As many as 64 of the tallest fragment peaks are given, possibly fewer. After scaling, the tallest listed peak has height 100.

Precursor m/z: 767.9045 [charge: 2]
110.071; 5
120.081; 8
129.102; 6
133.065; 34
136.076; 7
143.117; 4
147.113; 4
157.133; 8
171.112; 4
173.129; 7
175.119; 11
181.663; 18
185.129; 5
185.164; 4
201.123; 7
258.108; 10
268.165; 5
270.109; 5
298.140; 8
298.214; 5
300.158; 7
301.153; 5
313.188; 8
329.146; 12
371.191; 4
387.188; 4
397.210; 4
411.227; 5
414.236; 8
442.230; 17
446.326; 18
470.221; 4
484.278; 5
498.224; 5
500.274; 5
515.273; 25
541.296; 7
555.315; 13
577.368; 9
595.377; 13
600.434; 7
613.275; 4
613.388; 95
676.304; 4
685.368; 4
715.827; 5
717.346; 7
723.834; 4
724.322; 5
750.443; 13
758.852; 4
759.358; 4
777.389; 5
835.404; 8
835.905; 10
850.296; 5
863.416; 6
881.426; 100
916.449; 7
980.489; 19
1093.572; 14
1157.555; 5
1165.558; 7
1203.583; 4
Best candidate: AADAILVPPGDGPWR, almost certain, 99%
Mods: none | Formula: C70H107N19O20 | Monoisotopic mass: 1533.7940 Da | Error: +0.3 ppm | Intensity explained: 38% | Cleavages seen: 7 of 14 | Taxon: Mycobacterium tuberculosis | Neutral mass: 1533.794 Da
Ion assignments:
110.071; 5 ?
120.081; 8 ?
129.102; 6 ?
133.065; 34 ?
136.076; 7 ?
143.117; 4 ?
147.113; 4 ?
157.133; 8 ?
171.112; 4 ?
173.129; 7 ?
175.119; 11 y_1
181.663; 18 ?
185.129; 5 ?
185.164; 4 ?
201.123; 7 ?
258.108; 10 b_3
268.165; 5 ?
270.109; 5 PGD internal
298.140; 8 ?
298.214; 5 AIL internal
300.158; 7 DAI internal
301.153; 5 a_4
313.188; 8 ?
329.146; 12 b_4
371.191; 4 ADAI internal
387.188; 4 ?
397.210; 4 ?
411.227; 5 ?
414.236; 8 a_5
442.230; 17 b_5
446.326; 18 ?
470.221; 4 ?
484.278; 5 ?
498.224; 5 ?
500.274; 5 ?
515.273; 25 y_4
541.296; 7 ?
555.315; 13 b_6
577.368; 9 ?
595.377; 13 ?
600.434; 7 ?
613.275; 4 y_5-NH3
613.388; 95 ?
676.304; 4 ?
685.368; 4 ?
715.827; 5 ?
717.346; 7 ?
723.834; 4 ?
724.322; 5 ?
750.443; 13 ?
758.852; 4 ?
759.358; 4 ?
777.389; 5 ?
835.404; 8 ?
835.905; 10 ?
850.296; 5 ?
863.416; 6 y_8-H2O
881.426; 100 y_8
916.449; 7 ?
980.489; 19 y_9
1093.572; 14 y_10
1157.555; 5 ?
1165.558; 7 ?
1203.583; 4 ?

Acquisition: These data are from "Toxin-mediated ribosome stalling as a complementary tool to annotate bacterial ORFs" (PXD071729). Source species: Mycobacterium tuberculosis H37Rv. Enzyme: trypsin. Data acquired on Orbitrap Eclipse.